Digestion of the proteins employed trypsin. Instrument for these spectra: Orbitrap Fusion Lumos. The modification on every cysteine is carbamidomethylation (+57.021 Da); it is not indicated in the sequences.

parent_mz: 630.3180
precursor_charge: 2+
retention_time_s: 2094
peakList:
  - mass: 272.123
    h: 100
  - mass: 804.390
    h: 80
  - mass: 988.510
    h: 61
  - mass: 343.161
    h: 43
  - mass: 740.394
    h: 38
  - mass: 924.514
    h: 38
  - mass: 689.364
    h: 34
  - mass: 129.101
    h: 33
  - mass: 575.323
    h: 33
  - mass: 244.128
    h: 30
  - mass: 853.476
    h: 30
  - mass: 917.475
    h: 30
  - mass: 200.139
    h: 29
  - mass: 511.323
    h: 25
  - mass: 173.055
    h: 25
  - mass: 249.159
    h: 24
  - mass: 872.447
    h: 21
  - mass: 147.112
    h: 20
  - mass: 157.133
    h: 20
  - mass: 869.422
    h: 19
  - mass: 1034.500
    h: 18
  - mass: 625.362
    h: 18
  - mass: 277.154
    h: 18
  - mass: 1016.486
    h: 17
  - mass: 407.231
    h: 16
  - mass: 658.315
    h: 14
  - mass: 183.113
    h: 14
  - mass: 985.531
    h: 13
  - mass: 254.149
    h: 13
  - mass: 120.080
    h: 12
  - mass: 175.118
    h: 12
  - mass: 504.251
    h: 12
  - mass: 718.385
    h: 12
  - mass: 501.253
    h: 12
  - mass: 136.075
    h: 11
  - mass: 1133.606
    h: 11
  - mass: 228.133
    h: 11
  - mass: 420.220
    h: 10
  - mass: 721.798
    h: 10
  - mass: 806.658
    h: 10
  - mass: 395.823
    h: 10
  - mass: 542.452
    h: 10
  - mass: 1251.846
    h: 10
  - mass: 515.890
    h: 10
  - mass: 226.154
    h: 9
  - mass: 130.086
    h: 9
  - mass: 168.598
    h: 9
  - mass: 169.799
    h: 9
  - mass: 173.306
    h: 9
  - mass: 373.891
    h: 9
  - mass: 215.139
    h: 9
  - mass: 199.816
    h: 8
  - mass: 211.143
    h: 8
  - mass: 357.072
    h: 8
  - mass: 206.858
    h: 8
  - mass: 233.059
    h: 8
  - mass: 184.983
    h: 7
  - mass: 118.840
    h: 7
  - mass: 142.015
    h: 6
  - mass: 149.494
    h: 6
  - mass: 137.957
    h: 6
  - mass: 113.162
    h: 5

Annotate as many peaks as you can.
147.112 (y1), 407.231 (y3), 575.323 (y5), 689.364 (y6), 804.390 (y7), 917.475 (y8), 988.510 (y9), 173.055 (b2), 272.123 (b3), 343.161 (b4), 129.101 (y1-H2O), 130.086 (y1-NH3), 511.323 (y5-CH4SO), 625.362 (y6-CH4SO), 740.394 (y7-CH4SO), 853.476 (y8-CH4SO), 924.514 (y9-CH4SO), 244.128 (a3), 228.133 (internal GVA)

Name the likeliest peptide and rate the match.
DGVAIDNPAM(+15.99)LK 99%

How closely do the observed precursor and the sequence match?
Theory gives m/z 630.3186; the error is then -1.0 ppm.